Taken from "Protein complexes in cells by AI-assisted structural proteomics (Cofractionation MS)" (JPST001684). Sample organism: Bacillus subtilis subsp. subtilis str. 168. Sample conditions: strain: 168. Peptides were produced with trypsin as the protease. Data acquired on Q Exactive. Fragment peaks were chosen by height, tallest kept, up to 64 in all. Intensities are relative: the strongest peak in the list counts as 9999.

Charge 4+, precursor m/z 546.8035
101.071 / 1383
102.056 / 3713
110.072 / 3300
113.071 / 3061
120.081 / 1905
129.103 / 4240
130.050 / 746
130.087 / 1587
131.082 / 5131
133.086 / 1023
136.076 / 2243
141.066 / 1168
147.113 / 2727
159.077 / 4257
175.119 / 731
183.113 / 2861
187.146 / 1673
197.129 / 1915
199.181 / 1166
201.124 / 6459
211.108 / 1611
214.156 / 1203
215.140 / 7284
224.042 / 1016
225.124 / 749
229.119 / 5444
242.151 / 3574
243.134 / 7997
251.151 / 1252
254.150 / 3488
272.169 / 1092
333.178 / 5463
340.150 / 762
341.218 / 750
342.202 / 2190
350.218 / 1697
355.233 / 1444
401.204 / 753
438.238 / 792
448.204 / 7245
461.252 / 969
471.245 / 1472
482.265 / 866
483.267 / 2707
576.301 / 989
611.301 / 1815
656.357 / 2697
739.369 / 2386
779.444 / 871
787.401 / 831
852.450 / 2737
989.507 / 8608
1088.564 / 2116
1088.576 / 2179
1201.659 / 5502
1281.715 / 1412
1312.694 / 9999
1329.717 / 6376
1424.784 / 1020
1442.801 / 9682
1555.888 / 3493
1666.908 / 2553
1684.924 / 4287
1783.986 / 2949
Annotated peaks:
147.113 y(1)
333.178 y(3)
448.204 y(4)
576.301 y(5)
739.369 y(6)
852.450 y(7)
989.507 y(8)
1088.576 y(9)
1201.659 y(10)
1329.717 y(11)
1442.801 y(12)
1555.888 y(13)
1684.924 y(14)
1783.986 y(15)
159.077 b(2)
401.204 b(4)
129.103 y(1)-H2O
130.087 y(1)-NH3
1312.694 y(11)-NH3
656.357 y(11)-H2O++
1424.784 y(12)-H2O
1666.908 y(14)-H2O
141.066 b(2)-H2O
254.150 b(3)-H2O
482.265 b(5)-H2O
611.301 b(6)-H2O
131.082 a(2)
187.146 TL-CO internal
197.129 TL-H2O internal
201.124 EV-CO internal
211.108 EV-H2O internal
214.156 IQ-CO internal
215.140 TL internal
225.124 LE-H2O internal
229.119 EV internal
242.151 IQ internal
243.134 LE internal
251.151 HL internal
341.218 QLV internal
342.202 LEV internal
350.218 LVH internal
355.233 IIQ internal
471.245 LEVE internal
101.071 immonium Q
102.056 immonium E
110.072 immonium H
136.076 immonium Y
Putative peptide: GTLEVEIIQLVHLYKN[Deamidated]GEK
Posterior probability: 99%
Not ruled out: none close
Modifications: deamidation on N16
Mass error: +0.5 ppm
Share of listed intensity explained: 87%
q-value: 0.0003
From protein: Arginine--tRNA ligase (argS, P46906)
Organism: Bacillus subtilis
Observed mass: 2183.185 Da
Stretches of unproven order: G1-T2, L3-E4, G17-E18